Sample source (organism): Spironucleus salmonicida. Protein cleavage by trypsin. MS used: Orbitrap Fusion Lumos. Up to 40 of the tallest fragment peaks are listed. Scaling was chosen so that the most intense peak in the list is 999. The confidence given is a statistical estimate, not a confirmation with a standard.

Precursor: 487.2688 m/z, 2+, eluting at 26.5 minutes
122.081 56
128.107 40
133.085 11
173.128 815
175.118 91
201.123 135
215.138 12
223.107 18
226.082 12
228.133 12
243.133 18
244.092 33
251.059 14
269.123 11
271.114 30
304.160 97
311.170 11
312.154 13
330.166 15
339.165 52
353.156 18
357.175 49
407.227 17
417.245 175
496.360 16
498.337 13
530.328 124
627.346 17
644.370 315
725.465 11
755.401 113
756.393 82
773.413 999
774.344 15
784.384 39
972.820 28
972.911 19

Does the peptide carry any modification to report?
No, there is none to report.

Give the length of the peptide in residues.
8 amino acid residues.

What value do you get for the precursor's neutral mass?
By the relation M = (m/z − 1.00728) × 2, M is 972.523 Da.

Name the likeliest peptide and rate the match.
#1 SIENLLER, probability 99%

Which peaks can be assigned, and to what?
173.128 a2, 175.118 y1, 201.123 b2, 215.138 IE-CO internal, 226.082 EN-H2O internal, 228.133 NL internal, 243.133 IE internal, 244.092 EN internal, 304.160 y2, 312.154 b3-H2O, 330.166 b3, 339.165 IEN-H2O internal, 357.175 IEN internal, 417.245 y3, 530.328 y4, 627.346 y5-NH3, 644.370 y5, 755.401 y6-H2O, 756.393 y6-NH3, 773.413 y6

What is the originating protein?
Ribonuclease (SS50377_17305, V6LQG9), residues 767 to 774.